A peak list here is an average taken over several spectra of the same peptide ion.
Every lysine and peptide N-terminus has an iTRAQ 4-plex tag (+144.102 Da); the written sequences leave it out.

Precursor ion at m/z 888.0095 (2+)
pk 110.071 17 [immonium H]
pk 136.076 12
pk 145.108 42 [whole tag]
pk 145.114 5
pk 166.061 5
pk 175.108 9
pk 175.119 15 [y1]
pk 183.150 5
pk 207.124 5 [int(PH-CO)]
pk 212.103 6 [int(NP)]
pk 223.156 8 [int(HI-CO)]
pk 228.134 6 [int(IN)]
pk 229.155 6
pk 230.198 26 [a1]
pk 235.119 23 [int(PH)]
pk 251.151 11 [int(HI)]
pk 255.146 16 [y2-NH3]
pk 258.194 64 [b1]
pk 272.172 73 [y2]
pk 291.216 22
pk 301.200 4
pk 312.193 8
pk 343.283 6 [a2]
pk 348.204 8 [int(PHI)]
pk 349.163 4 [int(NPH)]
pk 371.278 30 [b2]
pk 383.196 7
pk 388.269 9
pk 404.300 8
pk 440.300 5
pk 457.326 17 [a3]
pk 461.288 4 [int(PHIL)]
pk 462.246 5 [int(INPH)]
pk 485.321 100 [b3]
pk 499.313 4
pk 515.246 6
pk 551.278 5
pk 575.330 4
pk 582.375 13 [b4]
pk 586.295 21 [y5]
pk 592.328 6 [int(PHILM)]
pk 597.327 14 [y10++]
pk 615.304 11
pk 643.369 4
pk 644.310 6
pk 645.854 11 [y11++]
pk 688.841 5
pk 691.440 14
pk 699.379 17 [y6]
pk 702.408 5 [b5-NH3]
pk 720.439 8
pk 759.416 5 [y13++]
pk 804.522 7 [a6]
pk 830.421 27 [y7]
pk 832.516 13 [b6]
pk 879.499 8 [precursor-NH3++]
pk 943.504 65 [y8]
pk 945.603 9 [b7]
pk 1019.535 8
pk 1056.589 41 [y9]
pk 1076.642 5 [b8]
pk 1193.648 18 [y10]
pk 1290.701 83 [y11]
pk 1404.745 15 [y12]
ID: LINPHILMLGQEPR
Match probability: 0.99
Modifications: only the fixed ones
Formula: C77[13C]3H135N22[15N]O20S
Calculated mass: 1774.0045 Da
Intensity explained: 83%
Bonds covered: 11 of 13
Order taken from the database: G10-E12

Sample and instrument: This one is from Plasmodium falciparum. The experiment used HCD for fragmentation.